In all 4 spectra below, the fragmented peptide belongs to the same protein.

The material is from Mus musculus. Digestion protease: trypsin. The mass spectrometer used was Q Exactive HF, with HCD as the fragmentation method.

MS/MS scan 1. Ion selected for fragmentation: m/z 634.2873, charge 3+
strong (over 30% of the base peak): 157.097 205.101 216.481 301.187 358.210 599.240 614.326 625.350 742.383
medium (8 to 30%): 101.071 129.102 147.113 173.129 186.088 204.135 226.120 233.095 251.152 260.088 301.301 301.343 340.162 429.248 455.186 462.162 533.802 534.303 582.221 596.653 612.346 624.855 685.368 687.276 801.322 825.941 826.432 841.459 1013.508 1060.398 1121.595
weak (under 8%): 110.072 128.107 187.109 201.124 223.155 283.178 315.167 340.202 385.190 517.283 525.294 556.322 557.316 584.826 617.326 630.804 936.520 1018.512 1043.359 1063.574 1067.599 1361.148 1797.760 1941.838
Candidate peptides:
* TMGGDPQNSGDVGAGQAGPGK (prob. 0.99)
Fragment annotation: 742.383 [y9+]; 614.326 [y7+]; 205.101 [a2+]; 157.097 [internal VG]; 358.210 [y4+]; 301.187 [y3+]; 599.240 [internal PQNSGD]; 429.248 [y5+]; 1060.398 [b11+]; 233.095 [b2+]; 462.162 [b5+]; 147.113 [y1+]; 204.135 [y2+]; 685.368 [y8+]; 1013.508 [y12+]; 841.459 [y10+]; 226.120 [internal PQ]; 129.102 [y1-H2O+]; 801.322 [b8+]; 687.276 [b7+]; 340.162 [internal PQN]; 260.088 [internal SGD]; 101.071 [imm Q]; 186.088 [internal GQ]; 455.186 [internal DPQN]; 187.109 [y2-NH3+]; 283.178 [y3-H2O+]; 1043.359 [b11-NH3+]

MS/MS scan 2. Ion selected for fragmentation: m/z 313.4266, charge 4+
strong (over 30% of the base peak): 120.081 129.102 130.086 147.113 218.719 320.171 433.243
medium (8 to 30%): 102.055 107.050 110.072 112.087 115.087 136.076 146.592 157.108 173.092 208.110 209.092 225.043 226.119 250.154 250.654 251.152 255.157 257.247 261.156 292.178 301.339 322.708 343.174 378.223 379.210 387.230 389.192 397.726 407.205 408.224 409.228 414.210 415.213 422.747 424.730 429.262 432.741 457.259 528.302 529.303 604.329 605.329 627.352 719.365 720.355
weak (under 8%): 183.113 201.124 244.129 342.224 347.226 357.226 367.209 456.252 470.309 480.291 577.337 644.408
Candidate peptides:
* RYSAEVRLEK (prob. 0.99)
Fragment annotation: 129.102 [y1-H2O+]; 147.113 [y1+]; 130.086 [y1-NH3+]; 320.171 [b2+]; 407.205 [b3+]; 292.178 [a2+]; 389.192 [b3-H2O+]; 378.223 [y6-H2O++]; 136.076 [imm Y]; 322.708 [y5++]; 102.055 [imm E]; 387.230 [y6++]; 112.087 [imm R-NH3]; 422.747 [y7++]; 379.210 [a3+]; 457.259 [y8-H2O++]; 644.408 [y5+]

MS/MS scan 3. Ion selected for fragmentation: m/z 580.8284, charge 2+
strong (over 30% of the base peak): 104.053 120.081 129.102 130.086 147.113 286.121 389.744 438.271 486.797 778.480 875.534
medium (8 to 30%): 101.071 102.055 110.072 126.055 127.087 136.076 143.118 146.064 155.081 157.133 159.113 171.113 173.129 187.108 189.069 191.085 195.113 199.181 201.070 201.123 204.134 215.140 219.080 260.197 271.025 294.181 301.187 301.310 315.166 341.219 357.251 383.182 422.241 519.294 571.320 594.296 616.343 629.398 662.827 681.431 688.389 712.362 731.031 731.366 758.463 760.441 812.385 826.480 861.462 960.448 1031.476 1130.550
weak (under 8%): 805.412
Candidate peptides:
* MGPPPPGGLPIK (prob. 0.99)
Fragment annotation: 875.534 [y9+]; 778.480 [y8+]; 486.797 [y10++]; 438.271 [y9++]; 389.744 [y8++]; 147.113 [y1+]; 104.053 [imm M]; 129.102 [y1-H2O+]; 286.121 [b3+]; 130.086 [y1-NH3+]; 681.431 [y7+]; 155.081 [internal GP]; 143.118 [internal GL-CO]; 127.087 [internal GP-CO]; 195.113 [internal PP]; 422.241 [internal PPGGL]; 260.197 [y2+]; 357.251 [y3+]; 171.113 [internal GL]; 519.294 [internal PPPGGL]; 341.219 [y7++]; 189.069 [b2+]

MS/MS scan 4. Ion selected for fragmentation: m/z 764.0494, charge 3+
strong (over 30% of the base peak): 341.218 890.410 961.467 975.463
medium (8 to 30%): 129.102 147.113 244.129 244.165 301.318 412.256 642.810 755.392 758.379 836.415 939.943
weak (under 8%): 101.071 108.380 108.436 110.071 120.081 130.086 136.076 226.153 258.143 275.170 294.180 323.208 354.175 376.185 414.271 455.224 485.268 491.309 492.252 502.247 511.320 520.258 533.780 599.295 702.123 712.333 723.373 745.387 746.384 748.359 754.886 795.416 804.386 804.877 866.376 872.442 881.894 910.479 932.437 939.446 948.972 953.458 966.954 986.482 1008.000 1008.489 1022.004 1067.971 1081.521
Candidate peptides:
* RIMAPPERDMSPPEGDVAPPK (prob. 0.99)
Fragment annotation: 975.463 [b18++]; 341.218 [y3+]; 890.410 [b16++]; 939.943 [b17++]; 244.165 [y2+]; 147.113 [y1+]; 129.102 [y1-H2O+]; 758.379 [prec-NH3+++]; 412.256 [y4+]; 642.810 [b11++]; 533.780 [b9++]; 130.086 [y1-NH3+]; 804.386 [b14++]; 966.954 [b18-NH3++]; 323.208 [y3-H2O+]; 795.416 [b7+]; 881.894 [b16-NH3++]; 226.153 [y2-H2O+]; 748.359 [y14++]; 511.320 [y5+]; 599.295 [b10++]

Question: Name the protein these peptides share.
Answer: Capping protein inhibiting regulator of actin like (Cracdl, E9Q3M9).

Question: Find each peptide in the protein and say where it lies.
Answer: MGPPPPGGLPIK (134-145), RIMAPPERDMSPPEGDVAPPK (497-517), TMGGDPQNSGDVGAGQAGPGK (846-866), RYSAEVRLEK (916-925).

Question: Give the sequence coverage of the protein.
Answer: The covered part amounts to 64 of 1175 residues (5%).